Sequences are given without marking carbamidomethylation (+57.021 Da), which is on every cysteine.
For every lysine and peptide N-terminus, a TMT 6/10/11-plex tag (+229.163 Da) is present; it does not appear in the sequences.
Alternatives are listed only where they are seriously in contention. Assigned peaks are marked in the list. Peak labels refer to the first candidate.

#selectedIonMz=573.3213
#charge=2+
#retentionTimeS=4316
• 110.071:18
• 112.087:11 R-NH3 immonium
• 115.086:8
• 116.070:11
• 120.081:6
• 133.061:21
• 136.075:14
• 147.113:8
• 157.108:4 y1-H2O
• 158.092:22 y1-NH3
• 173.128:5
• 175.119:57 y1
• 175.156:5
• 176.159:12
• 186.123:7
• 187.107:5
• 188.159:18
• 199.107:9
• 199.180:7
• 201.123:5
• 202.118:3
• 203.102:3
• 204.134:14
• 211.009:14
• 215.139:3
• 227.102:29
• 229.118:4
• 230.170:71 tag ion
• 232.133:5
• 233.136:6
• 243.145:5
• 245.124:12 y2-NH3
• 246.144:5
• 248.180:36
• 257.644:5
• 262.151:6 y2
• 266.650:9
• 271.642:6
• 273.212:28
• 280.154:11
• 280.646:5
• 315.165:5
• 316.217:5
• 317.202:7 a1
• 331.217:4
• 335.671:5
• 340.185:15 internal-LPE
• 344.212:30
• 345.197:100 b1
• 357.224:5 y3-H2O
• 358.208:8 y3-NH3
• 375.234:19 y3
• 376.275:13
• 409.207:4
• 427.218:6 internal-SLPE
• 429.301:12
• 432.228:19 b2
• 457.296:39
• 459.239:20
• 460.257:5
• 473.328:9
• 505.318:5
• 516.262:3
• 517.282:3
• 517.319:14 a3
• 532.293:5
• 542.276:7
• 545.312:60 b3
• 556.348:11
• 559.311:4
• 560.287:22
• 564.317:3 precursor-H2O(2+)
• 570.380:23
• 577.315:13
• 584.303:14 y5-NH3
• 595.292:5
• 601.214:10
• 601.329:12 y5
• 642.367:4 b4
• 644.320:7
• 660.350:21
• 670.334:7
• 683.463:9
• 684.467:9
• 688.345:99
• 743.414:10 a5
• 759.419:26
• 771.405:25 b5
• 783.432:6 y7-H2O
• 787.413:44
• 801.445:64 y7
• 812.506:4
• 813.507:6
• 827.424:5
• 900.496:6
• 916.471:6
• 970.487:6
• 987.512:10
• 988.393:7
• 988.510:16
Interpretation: N[+0.9840]SLPELSR
Posterior probability: 99%
Alternative assignments: -
Mods: deamidation on N1
Elemental formula: C46[13C]4H85N12[15N]O17
Precursor error: -0.9 ppm
Intensity explained: 39%
Protein match: Cysteine and histidine-rich domain-containing protein 1 (CHORDC1, Q9UHD1)
Organism: Homo sapiens
Neutral mass: 1144.628 Da

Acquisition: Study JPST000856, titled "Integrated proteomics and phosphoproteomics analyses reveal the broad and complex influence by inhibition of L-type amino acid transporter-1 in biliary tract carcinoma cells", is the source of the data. Source species: Homo sapiens. Conditions of this sample: strain: KKU-100; material: biliary tract cancer cells; extract: whole proteome. Proteins were proteolysed with trypsin. Measured on Q Exactive.